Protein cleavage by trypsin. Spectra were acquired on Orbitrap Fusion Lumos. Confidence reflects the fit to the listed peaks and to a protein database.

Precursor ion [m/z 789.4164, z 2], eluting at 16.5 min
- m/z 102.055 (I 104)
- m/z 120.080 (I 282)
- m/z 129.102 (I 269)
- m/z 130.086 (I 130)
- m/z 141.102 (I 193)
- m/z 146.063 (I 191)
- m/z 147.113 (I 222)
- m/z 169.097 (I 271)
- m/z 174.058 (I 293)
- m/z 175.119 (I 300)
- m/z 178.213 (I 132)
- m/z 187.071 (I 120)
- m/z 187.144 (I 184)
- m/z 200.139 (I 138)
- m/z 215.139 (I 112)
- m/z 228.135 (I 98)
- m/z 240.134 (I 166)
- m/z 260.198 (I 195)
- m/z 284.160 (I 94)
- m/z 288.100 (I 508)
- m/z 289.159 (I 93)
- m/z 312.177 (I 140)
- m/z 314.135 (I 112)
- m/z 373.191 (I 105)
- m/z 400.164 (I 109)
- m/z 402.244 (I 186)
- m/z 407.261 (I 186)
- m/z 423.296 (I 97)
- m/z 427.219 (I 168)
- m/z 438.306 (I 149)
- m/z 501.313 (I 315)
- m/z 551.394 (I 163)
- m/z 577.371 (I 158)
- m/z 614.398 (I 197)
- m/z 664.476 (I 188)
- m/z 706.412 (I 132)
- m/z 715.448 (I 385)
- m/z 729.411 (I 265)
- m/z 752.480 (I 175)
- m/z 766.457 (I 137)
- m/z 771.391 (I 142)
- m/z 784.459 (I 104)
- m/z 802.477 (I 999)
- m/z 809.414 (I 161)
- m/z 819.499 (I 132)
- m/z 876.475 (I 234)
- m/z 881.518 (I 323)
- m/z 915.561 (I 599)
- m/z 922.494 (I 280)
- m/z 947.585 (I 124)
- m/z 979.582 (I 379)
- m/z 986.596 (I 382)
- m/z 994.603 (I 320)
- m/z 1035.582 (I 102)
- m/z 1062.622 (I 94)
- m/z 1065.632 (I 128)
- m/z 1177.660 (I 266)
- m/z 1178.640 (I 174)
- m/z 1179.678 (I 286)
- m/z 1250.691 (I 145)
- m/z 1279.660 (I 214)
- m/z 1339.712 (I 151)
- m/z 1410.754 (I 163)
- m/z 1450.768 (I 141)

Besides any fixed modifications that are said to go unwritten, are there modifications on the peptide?
Yes, modified as follows: acetylation on the N-terminus.

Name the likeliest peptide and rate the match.
(ac)-MNIDDKLEGLFLK
Chance of being right: 99%

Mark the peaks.
802.477 is y7-NH3; 288.100 is b2; 174.058 is b1; 120.080 is immonium F; 129.102 is y1-H2O; 1177.660 is y10; 147.113 is y1; 260.198 is y2; 146.063 is a1; 407.261 is y3; 577.371 is y5; 819.499 is y7; 706.412 is y6; 130.086 is y1-NH3; 947.585 is y8; 373.191 is a3; 102.055 is immonium E; 1062.622 is y9

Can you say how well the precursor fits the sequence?
Using the theoretical m/z of 789.4158, one obtains an error of +0.7 ppm.

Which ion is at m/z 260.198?
You are looking at y2 at m/z 260.198, which corresponds to the last 2 residues (LK), charge 1+.